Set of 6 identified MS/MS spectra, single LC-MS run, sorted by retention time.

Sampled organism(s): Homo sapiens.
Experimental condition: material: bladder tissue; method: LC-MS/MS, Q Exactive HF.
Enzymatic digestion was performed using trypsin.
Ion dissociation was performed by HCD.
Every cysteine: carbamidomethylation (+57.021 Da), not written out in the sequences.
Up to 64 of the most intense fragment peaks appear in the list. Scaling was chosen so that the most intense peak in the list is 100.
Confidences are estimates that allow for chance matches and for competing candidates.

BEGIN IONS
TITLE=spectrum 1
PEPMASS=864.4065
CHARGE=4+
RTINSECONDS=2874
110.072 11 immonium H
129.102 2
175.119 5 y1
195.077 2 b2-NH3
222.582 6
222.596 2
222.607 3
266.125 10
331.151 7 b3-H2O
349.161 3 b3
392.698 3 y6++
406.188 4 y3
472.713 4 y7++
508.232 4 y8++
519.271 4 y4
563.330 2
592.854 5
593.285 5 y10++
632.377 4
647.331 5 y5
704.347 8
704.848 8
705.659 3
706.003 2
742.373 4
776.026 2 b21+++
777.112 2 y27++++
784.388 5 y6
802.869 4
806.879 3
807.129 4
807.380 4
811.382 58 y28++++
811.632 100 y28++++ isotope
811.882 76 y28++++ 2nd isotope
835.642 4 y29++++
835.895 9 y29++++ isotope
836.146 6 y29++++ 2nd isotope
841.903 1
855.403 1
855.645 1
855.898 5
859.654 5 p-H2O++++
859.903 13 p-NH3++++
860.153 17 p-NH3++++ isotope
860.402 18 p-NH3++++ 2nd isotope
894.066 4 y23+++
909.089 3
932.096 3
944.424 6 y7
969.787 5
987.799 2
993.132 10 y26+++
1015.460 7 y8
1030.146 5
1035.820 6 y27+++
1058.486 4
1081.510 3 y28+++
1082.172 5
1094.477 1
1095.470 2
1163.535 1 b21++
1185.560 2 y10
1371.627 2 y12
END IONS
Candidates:
* NPHQALLHTANRPEDECVGEGLACHQLCAR with an M+1 precursor, probability 0.90
PTMs: only the fixed ones
Theoretical neutral mass: 3452.5885 Da
Protein match: Receptor tyrosine-protein kinase erbB-2 (ERBB2, P04626)
Taxon: Homo sapiens
Measured neutral mass: 3453.597 Da (M+1 peak)

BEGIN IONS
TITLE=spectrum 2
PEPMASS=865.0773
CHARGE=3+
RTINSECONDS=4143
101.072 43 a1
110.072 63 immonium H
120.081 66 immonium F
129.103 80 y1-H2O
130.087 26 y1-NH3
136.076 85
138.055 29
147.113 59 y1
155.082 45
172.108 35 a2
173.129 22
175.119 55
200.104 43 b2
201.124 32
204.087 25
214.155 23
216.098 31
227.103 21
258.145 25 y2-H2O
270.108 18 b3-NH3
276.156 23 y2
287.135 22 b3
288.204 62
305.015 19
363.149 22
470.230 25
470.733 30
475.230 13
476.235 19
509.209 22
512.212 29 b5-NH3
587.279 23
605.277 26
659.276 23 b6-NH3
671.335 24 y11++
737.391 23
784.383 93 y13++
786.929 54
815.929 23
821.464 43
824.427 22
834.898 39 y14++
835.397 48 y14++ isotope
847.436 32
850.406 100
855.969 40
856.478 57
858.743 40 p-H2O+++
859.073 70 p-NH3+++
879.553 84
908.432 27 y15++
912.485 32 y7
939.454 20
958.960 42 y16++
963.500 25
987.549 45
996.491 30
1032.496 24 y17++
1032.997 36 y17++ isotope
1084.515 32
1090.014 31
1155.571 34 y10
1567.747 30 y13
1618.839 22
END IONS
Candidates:
* QASQNFTFTPEWGADLRTEHEK with an M+1 precursor, probability 0.90
PTMs: none
Theoretical neutral mass: 2591.2041 Da
Protein match: Asparaginyl-tRNA synthetase (NARS2, Q96I59)
Taxon: Homo sapiens
Measured neutral mass: 2592.210 Da (M+1 peak)

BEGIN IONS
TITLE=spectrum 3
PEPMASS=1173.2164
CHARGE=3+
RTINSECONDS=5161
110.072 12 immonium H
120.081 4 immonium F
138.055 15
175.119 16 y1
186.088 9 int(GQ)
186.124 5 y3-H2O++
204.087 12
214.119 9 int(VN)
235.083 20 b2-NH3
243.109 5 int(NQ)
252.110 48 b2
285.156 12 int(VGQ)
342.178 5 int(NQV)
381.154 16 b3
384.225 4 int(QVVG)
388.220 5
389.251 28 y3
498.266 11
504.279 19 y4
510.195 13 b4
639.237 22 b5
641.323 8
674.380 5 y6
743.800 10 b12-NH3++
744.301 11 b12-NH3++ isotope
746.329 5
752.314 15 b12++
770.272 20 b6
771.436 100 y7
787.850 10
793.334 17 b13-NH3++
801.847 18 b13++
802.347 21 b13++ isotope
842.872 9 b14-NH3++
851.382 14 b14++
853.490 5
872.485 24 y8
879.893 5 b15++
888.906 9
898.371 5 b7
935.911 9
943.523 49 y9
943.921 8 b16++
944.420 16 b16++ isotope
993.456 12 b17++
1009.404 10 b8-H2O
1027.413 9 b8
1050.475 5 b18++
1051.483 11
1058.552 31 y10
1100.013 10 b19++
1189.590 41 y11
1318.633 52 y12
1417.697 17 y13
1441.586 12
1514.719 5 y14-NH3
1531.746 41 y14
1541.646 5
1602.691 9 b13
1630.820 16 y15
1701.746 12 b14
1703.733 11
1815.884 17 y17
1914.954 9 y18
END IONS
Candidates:
* NHEEEMKEFSNQVVGQVNVEMDATPGIDLTR with an M+1 precursor, probability 0.90
PTMs: none
Theoretical neutral mass: 3515.6297 Da
Protein match: Keratin, type I cytoskeletal 13 (KRT13, P13646)
Taxon: Homo sapiens
Measured neutral mass: 3516.627 Da (M+1 peak)

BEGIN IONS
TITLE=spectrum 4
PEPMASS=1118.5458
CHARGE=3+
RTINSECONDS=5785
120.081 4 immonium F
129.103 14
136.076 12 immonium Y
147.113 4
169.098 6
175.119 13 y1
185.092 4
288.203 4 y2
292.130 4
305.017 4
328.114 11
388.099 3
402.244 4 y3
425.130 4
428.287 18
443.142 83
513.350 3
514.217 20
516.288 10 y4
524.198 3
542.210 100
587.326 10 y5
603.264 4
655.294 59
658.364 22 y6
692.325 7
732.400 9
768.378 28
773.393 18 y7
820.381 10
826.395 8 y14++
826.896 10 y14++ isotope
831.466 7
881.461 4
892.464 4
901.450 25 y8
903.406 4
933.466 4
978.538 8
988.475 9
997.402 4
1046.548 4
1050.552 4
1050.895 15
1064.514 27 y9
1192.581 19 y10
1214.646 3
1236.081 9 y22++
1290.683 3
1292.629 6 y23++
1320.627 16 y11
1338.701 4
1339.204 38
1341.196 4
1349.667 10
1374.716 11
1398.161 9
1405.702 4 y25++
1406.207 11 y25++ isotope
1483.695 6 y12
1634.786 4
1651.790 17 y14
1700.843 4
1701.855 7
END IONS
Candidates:
* (+42.01)-DGDDVIIIGVFKGESDPAYQQYQDAANNLR, probability 0.90
PTMs: acetylation on the N-terminus
Theoretical neutral mass: 3352.5848 Da
Protein match: Protein disulfide-isomerase A4 (PDIA4, P13667)
Taxon: Homo sapiens
Measured neutral mass: 3352.616 Da

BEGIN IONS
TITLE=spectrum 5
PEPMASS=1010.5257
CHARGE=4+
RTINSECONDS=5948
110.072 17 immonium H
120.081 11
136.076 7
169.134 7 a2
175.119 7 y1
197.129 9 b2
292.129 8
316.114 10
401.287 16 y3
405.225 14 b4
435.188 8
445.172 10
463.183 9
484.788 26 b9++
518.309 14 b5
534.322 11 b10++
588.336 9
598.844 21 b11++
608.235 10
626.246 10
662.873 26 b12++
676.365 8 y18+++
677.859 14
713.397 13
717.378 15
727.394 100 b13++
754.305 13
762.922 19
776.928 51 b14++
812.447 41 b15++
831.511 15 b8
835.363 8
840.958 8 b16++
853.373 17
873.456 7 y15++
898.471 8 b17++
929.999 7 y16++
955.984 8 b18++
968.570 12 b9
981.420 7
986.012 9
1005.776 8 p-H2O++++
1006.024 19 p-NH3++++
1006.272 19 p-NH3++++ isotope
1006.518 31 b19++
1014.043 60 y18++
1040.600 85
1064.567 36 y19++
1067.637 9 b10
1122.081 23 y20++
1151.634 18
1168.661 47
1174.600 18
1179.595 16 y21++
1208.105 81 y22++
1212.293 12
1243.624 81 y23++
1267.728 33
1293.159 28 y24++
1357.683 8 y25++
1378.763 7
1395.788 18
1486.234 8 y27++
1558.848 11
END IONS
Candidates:
* VPAHISLLHVEQEVAGDDTPALQSVLESDSVREDLLR with an M+1 precursor, probability 0.90
PTMs: none
Theoretical neutral mass: 4037.0706 Da
Protein match: ATP-binding cassette sub-family F member 3 (ABCF3, Q9NUQ8)
Taxon: Homo sapiens
Measured neutral mass: 4038.074 Da (M+1 peak)

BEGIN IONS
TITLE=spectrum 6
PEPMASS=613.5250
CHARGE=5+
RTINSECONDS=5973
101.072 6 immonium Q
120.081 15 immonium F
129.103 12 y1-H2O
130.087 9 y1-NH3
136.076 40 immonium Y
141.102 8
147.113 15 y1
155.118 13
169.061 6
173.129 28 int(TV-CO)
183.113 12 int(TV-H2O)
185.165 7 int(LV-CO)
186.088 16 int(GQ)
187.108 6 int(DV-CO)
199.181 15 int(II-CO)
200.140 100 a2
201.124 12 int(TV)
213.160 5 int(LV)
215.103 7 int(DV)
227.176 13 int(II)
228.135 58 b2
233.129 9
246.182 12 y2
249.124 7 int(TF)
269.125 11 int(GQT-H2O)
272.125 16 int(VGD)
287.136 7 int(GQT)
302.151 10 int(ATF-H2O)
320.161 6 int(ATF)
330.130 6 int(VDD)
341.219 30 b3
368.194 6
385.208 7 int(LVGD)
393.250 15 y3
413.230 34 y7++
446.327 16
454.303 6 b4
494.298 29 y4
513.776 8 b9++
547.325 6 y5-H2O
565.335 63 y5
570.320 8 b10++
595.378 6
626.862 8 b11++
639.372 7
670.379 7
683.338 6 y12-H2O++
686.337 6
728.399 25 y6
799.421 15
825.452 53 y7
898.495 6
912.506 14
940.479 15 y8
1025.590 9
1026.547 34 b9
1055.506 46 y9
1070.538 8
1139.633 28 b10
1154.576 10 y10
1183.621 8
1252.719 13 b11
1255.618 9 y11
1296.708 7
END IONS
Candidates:
* NIILEEGKEILVGDVGQTVDDPYATFVK with an M+1 precursor, probability 0.90
PTMs: none
Theoretical neutral mass: 3061.5859 Da
Protein match: Cofilin-1 (CFL1, P23528)
Taxon: Homo sapiens
Measured neutral mass: 3062.589 Da (M+1 peak)